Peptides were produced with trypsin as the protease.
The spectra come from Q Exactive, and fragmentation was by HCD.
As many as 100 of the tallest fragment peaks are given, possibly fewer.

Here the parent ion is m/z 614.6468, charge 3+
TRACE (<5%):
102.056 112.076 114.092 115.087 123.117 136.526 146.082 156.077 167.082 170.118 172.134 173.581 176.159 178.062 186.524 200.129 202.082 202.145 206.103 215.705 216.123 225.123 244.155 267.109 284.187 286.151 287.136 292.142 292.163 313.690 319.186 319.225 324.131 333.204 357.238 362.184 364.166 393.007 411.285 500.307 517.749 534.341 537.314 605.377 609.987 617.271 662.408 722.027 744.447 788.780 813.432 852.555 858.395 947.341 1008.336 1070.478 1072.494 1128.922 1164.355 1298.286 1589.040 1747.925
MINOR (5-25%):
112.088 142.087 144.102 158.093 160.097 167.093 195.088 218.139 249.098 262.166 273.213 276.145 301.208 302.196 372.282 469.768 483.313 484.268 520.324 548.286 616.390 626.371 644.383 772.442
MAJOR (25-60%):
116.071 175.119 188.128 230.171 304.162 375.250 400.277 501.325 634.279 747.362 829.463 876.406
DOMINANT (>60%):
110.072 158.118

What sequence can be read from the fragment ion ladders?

At charge 3+, a precursor m/z of 614.6468 gives a neutral mass of 1840.919 Da.

For the y series, read from the C-terminus and start from water plus a proton (19.018):
y1 175.119: +156.101 = R
y2 304.162: +129.043 = E
y ion 634.279: +330.117 = a gap, left open
y ion 747.362: +113.083 = L/I
y ion 876.406: +129.044 = E
y ion 1070.478: +194.072 = tentatively G + H, order unknown
Spacing between the final y ion and MH+: 771.45 = a gap, left open

b series, read from the N-terminus, beginning at a proton (1.007):
b1 301.208: +300.201 = A with the terminal +229.16
b2 400.277: +99.069 = V
b3 501.325: +101.048 = T
b4 644.383: +143.058 = E(+14.02)
b5 772.442: +128.059 = Q
b6 829.463: +57.021 = G

b 829.463 plus y 876.406 differs from the neutral mass plus two protons by 137.06 = H

Putting the steps together: (tmt)-AVTE(me)QGHEL{330.117}ER. This is not a full sequence. Any L could be I.

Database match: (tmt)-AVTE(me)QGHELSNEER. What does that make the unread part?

SNE weighs 330.118, for the gap of 330.117.
The whole peptide comes to 1840.912 Da, against 1840.919 measured.

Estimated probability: 90%
Annotation: 102.056: E immonium, 110.072: H immonium, 112.088: R-17 immonium, 158.093: y(1)-17, 167.093: int GH-28, 175.119: y(1), 195.088: int GH, 202.082: int SN, 230.171: tag ion, 249.098: int HE-18, 267.109: int HE, 273.213: a(1), 286.151: y(2)-18, 287.136: y(2)-17, 301.208: b(1), 304.162: y(2), 324.131: int GHE, 372.282: a(2), 400.277: b(2), 483.313: b(3)-18, 501.325: b(3), 548.286: b(8)^2+, 616.390: a(4), 626.371: b(4)-18, 634.279: y(5), 644.383: b(4), 744.447: a(5), 747.362: y(6), 772.442: b(5), 829.463: b(6), 858.395: y(7)-18, 876.406: y(7), 1070.478: y(9)